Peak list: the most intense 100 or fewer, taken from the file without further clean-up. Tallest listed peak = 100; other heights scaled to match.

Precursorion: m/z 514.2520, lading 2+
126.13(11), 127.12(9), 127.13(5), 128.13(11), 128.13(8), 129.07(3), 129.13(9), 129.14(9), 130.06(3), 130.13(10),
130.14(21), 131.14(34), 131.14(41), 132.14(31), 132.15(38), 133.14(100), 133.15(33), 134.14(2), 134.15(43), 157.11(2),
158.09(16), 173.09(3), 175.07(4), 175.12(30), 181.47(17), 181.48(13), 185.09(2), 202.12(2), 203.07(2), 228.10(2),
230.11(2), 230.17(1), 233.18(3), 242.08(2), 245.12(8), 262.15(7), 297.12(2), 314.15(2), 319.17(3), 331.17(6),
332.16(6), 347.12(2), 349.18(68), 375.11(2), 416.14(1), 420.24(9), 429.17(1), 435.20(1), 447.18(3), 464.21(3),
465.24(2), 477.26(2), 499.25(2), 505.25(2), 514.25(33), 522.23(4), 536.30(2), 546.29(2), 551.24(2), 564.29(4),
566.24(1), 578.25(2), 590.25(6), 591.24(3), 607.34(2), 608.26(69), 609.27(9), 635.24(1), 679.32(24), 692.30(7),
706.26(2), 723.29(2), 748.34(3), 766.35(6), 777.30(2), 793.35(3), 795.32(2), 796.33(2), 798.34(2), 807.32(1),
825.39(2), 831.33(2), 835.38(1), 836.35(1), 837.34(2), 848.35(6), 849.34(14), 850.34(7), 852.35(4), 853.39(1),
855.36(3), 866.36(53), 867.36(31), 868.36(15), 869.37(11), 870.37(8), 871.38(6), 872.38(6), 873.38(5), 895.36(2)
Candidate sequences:
#1 (tmtpro)-DGSDSSR (99%)
Modifications: a TMTpro tag on the N-terminus
Calculated mass: 1026.4903 Da
Precursor error: -0.8 ppm
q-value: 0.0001
Taxon: Mus musculus
Precursor neutral mass: 1026.489 Da
Residues whose order the peaks leave open: none
What each peak is:
reporter: 126.13
reporter: 127.12
reporter: 127.13
reporter: 128.13
reporter: 128.13
reporter: 129.13
reporter: 129.14
reporter: 130.13
reporter: 130.14
reporter: 131.14
reporter: 131.14
reporter: 132.14
reporter: 132.15
reporter: 133.14
reporter: 133.15
reporter: 134.14
reporter: 134.15
y1-H2O: 157.11
y1-NH3: 158.09
internal SS: 175.07
y1: 175.12
internal SD: 203.07
y2-NH3: 245.12
y2: 262.15
y3-H2O: 331.17
y3-NH3: 332.16
internal GSDS: 347.12
y3: 349.18
b1: 420.24
y4-NH3: 447.18
y4: 464.21
b2: 477.26
p-H2O++: 505.25
p++: 514.25
a3: 536.30
b3-H2O: 546.29
y5: 551.24
b3: 564.29
y6-H2O: 590.25
y6-NH3: 591.24
y6: 608.26
y6 isotope: 609.27
b4: 679.32
b5-H2O: 748.34
b5: 766.35
a6: 825.39
b6-H2O: 835.38
b6: 853.39

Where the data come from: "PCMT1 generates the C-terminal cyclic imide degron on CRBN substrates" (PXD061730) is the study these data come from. The study covers Homo sapiens and Mus musculus. Sample conditions: run type: fraction series; material: hippocampus; tmt channels: wild type and Crbn knockout mice (4 each); fraction: 7. The proteins had been digested by trypsin. The spectra come from Orbitrap Eclipse, and fragmentation was by HCD.